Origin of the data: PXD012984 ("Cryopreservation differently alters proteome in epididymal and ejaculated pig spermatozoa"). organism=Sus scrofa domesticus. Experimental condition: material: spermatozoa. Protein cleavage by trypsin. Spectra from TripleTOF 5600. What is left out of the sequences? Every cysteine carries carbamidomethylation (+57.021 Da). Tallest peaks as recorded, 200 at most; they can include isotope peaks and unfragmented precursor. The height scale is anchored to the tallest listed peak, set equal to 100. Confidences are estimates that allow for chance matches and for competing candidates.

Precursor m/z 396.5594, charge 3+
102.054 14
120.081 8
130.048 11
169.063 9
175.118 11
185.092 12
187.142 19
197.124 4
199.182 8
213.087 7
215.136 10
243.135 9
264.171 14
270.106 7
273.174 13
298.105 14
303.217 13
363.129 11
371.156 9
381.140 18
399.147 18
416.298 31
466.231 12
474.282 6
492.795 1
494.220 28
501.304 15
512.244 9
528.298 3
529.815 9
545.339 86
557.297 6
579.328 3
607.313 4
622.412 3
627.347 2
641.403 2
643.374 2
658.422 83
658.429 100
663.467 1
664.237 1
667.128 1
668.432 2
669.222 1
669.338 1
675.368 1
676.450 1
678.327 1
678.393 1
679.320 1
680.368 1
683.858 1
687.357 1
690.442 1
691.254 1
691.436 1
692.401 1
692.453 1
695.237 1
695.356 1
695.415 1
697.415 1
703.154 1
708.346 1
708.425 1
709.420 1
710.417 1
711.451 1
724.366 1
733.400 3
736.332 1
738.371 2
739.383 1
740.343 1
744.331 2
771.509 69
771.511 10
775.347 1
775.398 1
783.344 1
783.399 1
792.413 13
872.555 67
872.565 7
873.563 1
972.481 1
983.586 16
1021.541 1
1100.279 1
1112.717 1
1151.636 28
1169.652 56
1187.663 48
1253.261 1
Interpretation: EGETIIELKR
Conf.: 0.99
Chemical formula: C51H90N14O18; Theoretical neutral mass: 1186.6558 Da; Precursor mass error: +0.5 ppm; Bonds covered: 9 of 9; Order not shown by the fragments: none
Identified fragments:
102.054 → a1
169.063 → b2-H2O
175.118 → y1
243.135 → internal IE
264.171 → y4-H2O++
273.174 → y4++
298.105 → b3-H2O
303.217 → y2
399.147 → b4-H2O
416.298 → y3
492.795 → y8-NH3++
501.304 → y8++
529.815 → y9++
545.339 → y4
641.403 → y5-NH3
658.422 → y5
771.509 → y6
872.555 → y7
873.563 → y7 isotope
983.586 → y8-H2O
1187.663 → prec